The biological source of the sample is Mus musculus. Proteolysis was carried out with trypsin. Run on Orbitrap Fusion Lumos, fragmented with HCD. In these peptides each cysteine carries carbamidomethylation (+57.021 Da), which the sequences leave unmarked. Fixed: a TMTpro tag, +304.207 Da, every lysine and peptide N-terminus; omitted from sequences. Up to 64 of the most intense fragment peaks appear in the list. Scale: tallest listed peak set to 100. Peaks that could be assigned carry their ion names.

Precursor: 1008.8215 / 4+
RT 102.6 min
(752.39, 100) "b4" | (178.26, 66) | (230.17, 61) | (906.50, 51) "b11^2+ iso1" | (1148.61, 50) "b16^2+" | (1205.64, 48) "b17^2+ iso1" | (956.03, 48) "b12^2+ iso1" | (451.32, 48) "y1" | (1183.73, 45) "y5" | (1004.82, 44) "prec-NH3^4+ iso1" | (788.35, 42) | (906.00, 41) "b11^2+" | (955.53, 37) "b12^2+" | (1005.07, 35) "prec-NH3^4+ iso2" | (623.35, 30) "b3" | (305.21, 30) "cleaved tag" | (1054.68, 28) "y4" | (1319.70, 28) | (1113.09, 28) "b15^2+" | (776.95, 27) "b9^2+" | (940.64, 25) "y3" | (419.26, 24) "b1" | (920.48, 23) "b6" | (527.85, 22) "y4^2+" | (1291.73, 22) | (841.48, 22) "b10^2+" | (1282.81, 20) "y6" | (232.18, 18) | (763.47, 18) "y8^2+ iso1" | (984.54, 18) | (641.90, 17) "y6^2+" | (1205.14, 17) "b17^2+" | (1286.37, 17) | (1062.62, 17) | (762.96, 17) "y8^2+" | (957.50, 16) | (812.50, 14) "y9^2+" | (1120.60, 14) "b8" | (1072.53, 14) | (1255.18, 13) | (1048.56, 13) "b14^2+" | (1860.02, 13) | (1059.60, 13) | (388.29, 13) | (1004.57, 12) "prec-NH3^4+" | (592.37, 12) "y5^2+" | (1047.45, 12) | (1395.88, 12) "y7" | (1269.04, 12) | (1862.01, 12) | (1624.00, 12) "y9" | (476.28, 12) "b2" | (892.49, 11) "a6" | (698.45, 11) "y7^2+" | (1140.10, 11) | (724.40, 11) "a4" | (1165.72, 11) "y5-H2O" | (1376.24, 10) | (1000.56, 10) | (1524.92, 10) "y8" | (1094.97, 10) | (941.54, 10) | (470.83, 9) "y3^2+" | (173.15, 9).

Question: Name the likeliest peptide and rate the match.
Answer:
* NGFEPASLKEEVGEEAIVELVENGKK 99%